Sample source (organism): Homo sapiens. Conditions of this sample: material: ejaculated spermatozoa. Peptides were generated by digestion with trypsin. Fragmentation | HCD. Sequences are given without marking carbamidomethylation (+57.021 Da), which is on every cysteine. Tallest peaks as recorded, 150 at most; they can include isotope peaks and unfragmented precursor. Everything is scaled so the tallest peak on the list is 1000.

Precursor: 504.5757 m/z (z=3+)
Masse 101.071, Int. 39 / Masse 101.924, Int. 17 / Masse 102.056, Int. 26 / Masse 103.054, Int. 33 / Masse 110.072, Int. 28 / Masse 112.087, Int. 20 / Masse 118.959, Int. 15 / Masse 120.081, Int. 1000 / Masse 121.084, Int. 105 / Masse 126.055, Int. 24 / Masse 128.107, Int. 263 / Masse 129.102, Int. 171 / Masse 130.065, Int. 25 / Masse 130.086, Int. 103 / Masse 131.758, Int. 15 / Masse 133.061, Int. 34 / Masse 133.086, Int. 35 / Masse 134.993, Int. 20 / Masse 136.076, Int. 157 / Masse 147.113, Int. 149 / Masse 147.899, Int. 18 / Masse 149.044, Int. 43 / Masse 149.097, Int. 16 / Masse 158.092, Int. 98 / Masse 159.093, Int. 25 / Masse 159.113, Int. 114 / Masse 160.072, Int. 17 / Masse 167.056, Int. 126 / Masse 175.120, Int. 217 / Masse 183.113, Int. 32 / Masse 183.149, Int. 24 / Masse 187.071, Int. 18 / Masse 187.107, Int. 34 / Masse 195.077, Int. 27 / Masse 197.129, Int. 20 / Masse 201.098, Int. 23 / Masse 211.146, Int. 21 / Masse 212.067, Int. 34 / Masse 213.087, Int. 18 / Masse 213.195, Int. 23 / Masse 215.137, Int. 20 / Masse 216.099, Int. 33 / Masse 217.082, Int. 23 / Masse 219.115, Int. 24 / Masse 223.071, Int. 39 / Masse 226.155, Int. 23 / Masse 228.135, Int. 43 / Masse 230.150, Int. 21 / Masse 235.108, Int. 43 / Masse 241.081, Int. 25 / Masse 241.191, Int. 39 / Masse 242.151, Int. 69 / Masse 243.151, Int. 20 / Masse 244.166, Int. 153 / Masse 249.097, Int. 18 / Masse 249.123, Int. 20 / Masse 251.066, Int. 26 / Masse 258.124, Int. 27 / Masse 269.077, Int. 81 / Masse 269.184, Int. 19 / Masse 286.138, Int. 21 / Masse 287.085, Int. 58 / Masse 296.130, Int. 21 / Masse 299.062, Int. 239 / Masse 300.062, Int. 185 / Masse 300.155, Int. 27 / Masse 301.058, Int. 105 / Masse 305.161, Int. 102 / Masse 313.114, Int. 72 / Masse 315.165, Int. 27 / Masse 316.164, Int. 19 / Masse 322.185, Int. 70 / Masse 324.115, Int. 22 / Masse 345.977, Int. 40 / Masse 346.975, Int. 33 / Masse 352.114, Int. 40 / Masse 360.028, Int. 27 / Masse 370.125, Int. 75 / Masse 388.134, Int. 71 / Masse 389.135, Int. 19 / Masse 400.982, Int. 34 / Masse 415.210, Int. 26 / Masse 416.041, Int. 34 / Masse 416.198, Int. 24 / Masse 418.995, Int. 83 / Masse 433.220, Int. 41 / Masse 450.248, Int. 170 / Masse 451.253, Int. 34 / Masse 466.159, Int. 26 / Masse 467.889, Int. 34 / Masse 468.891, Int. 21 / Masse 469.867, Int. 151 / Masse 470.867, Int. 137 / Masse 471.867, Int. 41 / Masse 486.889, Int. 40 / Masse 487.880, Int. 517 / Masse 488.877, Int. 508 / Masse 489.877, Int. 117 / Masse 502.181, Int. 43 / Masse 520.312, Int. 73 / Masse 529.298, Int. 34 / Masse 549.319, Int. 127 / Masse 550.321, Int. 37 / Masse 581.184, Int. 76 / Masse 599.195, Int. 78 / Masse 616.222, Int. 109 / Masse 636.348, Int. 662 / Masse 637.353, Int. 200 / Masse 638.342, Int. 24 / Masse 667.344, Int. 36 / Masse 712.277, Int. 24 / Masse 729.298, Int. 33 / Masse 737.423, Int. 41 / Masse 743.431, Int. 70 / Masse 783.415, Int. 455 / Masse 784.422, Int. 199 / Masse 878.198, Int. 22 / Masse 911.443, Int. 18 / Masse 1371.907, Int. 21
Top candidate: [Acetyl]-EDTNNLFSVQFR
Chance of being right: 99%
PTMs: acetylation on the N-terminus; Calculated monoisotopic mass: 1510.7052 Da; Precursor mass error: +0.0 ppm; Explained intensity: 47%; From protein: Presequence protease, mitochondrial (PITRM1, Q5JRX3)
Annotated peaks: 101.071 Q immonium, 102.056 E immonium, 112.087 R-NH3 immonium, 120.081 F immonium, 121.084 F immonium iso1, 158.092 y1-NH3, 159.113 SV-CO internal, 175.120 y1, 187.107 SV internal, 216.099 TN internal, 217.082 DT internal, 228.135 NL internal, 235.108 FS internal, 269.077 b2-H2O, 287.085 b2, 305.161 y2-NH3, 315.165 SVQ internal, 322.185 y2, 370.125 b3-H2O, 388.134 b3, 389.135 b3 iso1, 433.220 y3-NH3, 450.248 y3, 451.253 y3 iso1, 502.181 b4, 549.319 y4, 550.321 y4 iso1, 599.195 b5-NH3, 616.222 b5, 636.348 y5, 637.353 y5 iso1, 712.277 b6-NH3, 729.298 b6, 783.415 y6, 784.422 y6 iso1